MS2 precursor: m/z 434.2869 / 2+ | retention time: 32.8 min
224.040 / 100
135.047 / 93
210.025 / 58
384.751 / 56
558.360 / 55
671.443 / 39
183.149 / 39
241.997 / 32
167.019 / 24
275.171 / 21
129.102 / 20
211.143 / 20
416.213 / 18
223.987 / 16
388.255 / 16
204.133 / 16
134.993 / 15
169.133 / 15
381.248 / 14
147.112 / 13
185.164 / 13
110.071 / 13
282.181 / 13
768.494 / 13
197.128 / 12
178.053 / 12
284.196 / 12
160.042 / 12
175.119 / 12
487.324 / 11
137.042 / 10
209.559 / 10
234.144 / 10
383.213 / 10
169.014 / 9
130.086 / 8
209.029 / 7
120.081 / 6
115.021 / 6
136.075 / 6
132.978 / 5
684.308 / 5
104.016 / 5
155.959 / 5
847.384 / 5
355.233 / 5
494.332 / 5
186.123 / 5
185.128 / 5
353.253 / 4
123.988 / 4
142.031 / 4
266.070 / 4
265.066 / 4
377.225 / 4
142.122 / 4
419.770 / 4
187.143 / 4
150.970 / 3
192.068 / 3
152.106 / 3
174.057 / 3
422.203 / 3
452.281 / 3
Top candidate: VPLAVIAGK
Match probability: 99%
Theoretical neutral mass: 866.5589 Da; Share of listed intensity explained: 36%; Cleavages seen: 8 of 8; Order not fixed by the main ion series: none
Ions assigned: 129.102 y1-H2O; 130.086 y1-NH3; 147.112 y1; 169.133 a2; 186.123 y2-H2O; 197.128 b2; 204.133 y2; 275.171 y3; 282.181 int(PLA); 284.196 int(LAV); 353.253 a4; 355.233 int(AVIA); 381.248 b4; 384.751 y8^2; 388.255 y4; 487.324 y5; 494.332 int(PLAVI); 558.360 y6; 671.443 y7; 768.494 y8

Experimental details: Digestion: trypsin. What were the spectra measured on? Q Exactive HF.